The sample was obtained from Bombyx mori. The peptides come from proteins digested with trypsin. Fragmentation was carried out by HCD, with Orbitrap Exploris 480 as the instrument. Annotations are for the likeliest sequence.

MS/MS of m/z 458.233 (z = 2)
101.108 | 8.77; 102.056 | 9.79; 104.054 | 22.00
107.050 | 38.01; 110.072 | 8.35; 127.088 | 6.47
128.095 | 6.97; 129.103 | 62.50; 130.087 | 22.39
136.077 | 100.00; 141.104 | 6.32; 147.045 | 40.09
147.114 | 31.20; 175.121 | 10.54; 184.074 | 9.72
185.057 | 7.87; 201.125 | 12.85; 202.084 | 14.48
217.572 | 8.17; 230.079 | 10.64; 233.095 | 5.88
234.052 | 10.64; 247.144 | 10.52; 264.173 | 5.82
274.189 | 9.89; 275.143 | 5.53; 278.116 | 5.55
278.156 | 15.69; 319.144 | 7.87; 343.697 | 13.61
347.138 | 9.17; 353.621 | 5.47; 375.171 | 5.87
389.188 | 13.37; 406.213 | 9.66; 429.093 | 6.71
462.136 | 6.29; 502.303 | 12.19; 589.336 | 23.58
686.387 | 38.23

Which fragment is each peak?
175.121 y1, 274.189 y2, 502.303 y4, 589.336 y5, 686.387 y6, 343.697 y6^2+, 230.079 b2, 202.084 a2, 102.056 immonium E

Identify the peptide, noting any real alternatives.
1. NDPSVEVR | very strong

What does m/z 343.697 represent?
The annotation at m/z 343.697 is y6^2+, which stands for the last 6 residues (PSVEVR), charge 2+.

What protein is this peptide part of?
Vitellogenin (VG, Q27309), residues 730 to 737; the same sequence is also encoded elsewhere (other genes: 1).